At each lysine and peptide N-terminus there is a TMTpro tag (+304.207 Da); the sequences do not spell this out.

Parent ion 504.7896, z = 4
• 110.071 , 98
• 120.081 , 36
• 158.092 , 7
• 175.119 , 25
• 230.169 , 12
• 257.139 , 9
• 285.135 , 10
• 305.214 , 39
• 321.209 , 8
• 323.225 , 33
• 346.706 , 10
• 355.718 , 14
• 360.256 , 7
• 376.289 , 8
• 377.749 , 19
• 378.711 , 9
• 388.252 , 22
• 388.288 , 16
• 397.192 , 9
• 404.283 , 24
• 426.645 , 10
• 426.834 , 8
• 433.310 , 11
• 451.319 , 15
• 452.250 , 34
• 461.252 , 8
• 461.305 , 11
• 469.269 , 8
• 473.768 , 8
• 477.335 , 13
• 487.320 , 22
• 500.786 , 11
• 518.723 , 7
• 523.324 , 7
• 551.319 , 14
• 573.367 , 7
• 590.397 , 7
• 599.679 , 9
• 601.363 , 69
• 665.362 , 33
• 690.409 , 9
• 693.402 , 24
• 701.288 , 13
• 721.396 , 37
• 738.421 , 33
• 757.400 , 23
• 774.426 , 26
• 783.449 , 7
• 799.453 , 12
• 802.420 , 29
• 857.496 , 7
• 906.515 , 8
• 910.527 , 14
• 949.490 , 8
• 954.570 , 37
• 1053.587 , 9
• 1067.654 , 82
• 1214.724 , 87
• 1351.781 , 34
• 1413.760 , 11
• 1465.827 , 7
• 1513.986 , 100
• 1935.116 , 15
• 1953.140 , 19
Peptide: M[Oxidation]VNHFIAEFKR
Confidence: 0.99
PTMs: oxidation on M1
Calculated mass: 2015.1272 Da
Intensity explained: 56%
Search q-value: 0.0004
Protein match: Heat shock cognate 71 kDa protein (Hspa8, P63017)
Organism: Mus musculus
Observed mass: 2015.129 Da
Residues whose order the peaks leave open: A7-E8, F9-K10
Ions assigned: y1 = 175.119 | y3++ = 377.749 | y5 = 954.570 | y6 = 1067.654 | y7 = 1214.724 | y8 = 1351.781 | y9 = 1465.827 | b1 = 452.250 | b2 = 551.319 | b3 = 665.362 | b4 = 802.420 | b5 = 949.490 | y1-NH3 = 158.092 | y2-NH3 = 590.397 | b2-CH4SO = 487.320 | b3-CH4SO = 601.363 | b4-CH4SO = 738.421 | a2 = 523.324 | a4 = 774.426 | int HF-CO = 257.139 | int HF = 285.135 | immonium H = 110.071 | immonium F = 120.081 | whole tag = 305.214

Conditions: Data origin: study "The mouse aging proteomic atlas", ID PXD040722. The sample comes from Mus musculus. Experimental condition: strain: C57BL/6J; genotype: wild type; mixed in run: ages 6, 15, 24 and 30 months. The enzyme used for digestion was trypsin. Which instrument? Orbitrap Fusion Lumos.